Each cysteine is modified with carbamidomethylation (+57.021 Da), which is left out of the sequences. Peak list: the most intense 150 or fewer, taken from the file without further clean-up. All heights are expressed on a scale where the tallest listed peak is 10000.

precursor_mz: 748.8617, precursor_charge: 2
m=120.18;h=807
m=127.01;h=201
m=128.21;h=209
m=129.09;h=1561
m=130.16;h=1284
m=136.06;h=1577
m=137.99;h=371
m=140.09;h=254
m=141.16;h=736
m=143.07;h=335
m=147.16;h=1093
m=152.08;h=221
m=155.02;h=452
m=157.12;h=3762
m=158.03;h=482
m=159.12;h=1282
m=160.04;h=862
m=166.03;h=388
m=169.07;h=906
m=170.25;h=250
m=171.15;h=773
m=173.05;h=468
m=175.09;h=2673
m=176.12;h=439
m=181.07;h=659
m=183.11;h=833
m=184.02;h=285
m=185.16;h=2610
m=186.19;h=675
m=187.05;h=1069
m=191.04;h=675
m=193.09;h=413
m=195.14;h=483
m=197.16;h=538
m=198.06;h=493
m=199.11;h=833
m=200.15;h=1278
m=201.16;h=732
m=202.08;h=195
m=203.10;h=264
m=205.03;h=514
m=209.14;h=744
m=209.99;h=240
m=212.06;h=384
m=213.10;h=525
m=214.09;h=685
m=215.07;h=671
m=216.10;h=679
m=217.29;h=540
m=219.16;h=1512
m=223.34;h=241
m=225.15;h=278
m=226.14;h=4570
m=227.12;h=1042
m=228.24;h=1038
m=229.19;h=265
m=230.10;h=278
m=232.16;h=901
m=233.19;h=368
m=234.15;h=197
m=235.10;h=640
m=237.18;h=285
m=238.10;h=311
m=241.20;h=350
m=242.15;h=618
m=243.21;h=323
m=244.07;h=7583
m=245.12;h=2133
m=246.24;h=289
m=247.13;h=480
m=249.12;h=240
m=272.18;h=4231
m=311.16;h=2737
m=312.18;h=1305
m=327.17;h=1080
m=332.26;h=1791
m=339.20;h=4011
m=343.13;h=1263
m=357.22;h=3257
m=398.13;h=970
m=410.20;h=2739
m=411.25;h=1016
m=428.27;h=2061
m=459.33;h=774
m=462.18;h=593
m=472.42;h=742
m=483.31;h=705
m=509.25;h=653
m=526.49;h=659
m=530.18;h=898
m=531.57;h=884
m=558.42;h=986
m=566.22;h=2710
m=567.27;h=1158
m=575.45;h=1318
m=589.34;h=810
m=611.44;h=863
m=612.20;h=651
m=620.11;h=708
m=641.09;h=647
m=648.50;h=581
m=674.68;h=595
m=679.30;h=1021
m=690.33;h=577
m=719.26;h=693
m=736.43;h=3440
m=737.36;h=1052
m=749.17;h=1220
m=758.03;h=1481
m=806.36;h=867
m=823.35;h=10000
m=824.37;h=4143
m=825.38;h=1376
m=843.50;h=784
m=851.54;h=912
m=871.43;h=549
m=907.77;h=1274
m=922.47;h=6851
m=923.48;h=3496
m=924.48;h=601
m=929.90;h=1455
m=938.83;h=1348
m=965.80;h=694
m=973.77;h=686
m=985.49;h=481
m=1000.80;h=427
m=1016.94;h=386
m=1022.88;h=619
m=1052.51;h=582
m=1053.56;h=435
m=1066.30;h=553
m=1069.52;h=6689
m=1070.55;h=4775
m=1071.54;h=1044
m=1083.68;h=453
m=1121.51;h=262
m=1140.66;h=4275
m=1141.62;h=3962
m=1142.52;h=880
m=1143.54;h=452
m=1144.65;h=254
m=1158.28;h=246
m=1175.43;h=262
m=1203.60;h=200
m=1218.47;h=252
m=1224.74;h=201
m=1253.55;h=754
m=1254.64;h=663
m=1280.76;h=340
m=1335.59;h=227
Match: ENIAFVSGIGCSSR
ID confidence: confident
Close rivals: none
Chemical formula: C62H101N19O22S; Monoisotopic mass: 1495.7089 Da; Matched intensity: 49%; Backbone bonds with an ion: 10 of 13; Measured neutral mass: 1495.709 Da
Fragment matches: 175.09 is y1 +R, 509.25 is y4 +CSS, 566.22 is y5 +G, 679.30 is y6 +I, 736.43 is y7 +G, 823.35 is y8 +S, 922.47 is y9 +V, 1069.52 is y10 +F, 1140.66 is y11 +A, 244.07 is b2 +EN, 357.22 is b3 +I, 428.27 is b4 +A, 575.45 is b5 +F, 157.12 is y1-H2O, 332.26 is y3-NH3, 806.36 is y8-NH3, 1052.51 is y10-NH3, 226.14 is b2-H2O, 339.20 is b3-H2O, 410.20 is b4-H2O, 558.42 is b5-NH3, 216.10 is a2, 120.18 is imm. F, 567.27 is y5 isotope, 737.36 is y7 isotope, 824.37 is y8 isotope, 923.48 is y9 isotope, 1053.56 is y10-NH3 isotope, 1070.55 is y10 isotope

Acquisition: Organism of origin: Mycolicibacterium smegmatis. Experimental condition: material: whole cells; medium: Middlebrook 7H9; time: mid-exponential phase (OD600 0.8); genotype: wild type. The enzyme used for digestion was trypsin. Mass spectrometer: Orbitrap Fusion. Fragments were measured at unit resolution, so match them within 0.5 m/z.